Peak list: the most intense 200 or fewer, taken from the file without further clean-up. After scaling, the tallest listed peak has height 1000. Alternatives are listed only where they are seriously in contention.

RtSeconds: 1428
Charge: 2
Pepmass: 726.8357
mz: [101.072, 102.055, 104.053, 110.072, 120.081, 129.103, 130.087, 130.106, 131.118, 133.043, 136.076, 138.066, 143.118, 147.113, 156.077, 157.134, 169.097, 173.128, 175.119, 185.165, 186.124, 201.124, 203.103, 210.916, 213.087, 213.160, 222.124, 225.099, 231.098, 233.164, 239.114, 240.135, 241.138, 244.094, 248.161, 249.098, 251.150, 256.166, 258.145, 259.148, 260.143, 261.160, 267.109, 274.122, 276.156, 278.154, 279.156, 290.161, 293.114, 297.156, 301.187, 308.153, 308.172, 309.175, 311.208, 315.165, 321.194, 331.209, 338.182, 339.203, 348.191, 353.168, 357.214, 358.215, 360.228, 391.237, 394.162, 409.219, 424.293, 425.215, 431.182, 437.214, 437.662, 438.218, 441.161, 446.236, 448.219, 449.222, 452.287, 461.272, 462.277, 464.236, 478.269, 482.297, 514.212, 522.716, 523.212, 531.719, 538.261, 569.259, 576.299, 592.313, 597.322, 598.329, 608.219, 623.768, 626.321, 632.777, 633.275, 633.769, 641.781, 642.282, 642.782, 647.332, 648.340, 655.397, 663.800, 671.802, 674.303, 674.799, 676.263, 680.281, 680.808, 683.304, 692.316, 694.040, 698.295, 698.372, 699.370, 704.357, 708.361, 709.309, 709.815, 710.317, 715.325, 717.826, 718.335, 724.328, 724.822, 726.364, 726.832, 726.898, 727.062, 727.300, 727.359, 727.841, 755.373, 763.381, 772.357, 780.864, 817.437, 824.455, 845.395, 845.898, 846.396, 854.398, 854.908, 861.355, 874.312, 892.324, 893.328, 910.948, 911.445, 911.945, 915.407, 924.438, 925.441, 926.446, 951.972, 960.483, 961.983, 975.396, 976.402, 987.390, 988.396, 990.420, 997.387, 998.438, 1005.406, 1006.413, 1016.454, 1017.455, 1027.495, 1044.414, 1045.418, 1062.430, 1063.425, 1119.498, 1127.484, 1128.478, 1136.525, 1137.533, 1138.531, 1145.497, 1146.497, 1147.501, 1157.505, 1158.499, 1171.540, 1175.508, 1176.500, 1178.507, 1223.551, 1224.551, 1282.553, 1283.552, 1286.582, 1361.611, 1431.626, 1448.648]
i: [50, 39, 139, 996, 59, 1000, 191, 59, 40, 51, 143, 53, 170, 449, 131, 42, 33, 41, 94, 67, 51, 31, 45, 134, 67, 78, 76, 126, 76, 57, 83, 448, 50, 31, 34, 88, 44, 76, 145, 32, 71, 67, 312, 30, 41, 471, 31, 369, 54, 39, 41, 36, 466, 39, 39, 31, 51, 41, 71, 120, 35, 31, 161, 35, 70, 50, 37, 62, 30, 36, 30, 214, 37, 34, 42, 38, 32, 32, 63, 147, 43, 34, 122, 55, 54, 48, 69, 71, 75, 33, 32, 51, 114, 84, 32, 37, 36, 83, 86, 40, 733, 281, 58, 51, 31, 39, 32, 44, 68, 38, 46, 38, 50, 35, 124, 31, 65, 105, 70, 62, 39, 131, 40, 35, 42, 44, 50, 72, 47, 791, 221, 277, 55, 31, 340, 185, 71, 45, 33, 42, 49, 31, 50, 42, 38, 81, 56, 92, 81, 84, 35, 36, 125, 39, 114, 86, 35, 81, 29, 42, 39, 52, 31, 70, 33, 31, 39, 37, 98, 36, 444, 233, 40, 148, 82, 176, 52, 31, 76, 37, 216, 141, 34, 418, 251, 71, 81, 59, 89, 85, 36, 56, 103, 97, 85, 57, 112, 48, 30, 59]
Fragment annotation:
y1 147.113
y2 278.154
y3 391.237
y4 478.269
y5 592.313
y6 755.373
y7 915.407
y8 1016.454
y9 1145.497
y10 1282.553
y10++ 641.781
b3 308.172
b4 437.214
b5 538.261
b6 698.295
b7 861.355
b7++ 431.182
b8 975.396
b9 1062.430
b9++ 531.719
b10 1175.508
y1-H2O 129.103
y1-NH3 130.087
y2-H2O 260.143
y8-H2O 998.438
y9-H2O 1127.484
y10-H2O++ 632.777
b3-H2O 290.161
b6-H2O 680.281
b9-H2O 1044.414
b9-H2O++ 522.716
b10-H2O 1157.505
a2 143.118
a4 409.219
parent-H2O++ 717.826
parent++ 726.832
internal-SI-CO 173.128
internal-SI 201.124
internal-ET-CO 203.103
internal-ET-H2O 213.087
internal-ET 231.098
internal-HE-CO 239.114
internal-HE-H2O 249.098
internal-IH 251.150
internal-HE 267.109
internal-NSI-H2O 297.156
internal-NSI 315.165
imm(E) 102.055
imm(M) 104.053
imm(H) 110.072
imm(C(cam)) 133.043
imm(Y) 136.076
y1-H2O iso1 130.106
y2 iso1 279.156
b3 iso1 309.175
b4 iso1 438.218
y10-H2O++ iso1 633.275
y10++ iso1 642.282
y10++ iso2 642.782
b8 iso1 976.402
y8 iso1 1017.455
b9-H2O iso1 1045.418
b9 iso1 1063.425
y9-H2O iso1 1128.478
y9 iso1 1146.497
y9 iso2 1147.501
b10-H2O iso1 1158.499
y10 iso1 1283.552
Assignment: GIHETC(cam)YNSIMK, 0.99
Formula: C61H97N17O20S2
Theoretical neutral mass: 1451.6537 Da
Error: +2.2 ppm
Share of listed intensity explained: 53%
Bonds covered: 10 of 11
Protein: Actin, cytoplasmic-like (LOC116301916, A0A6P8IJM9)
Observed mass: 1451.657 Da
Termini: one end was not made by the enzyme
Residues whose order the peaks leave open: G1-I2

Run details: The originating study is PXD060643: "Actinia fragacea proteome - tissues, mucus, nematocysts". The biological material was derived from Actinia fragacea. The protease here was trypsin. The spectra come from Q Exactive HF, and fragmentation was by HCD.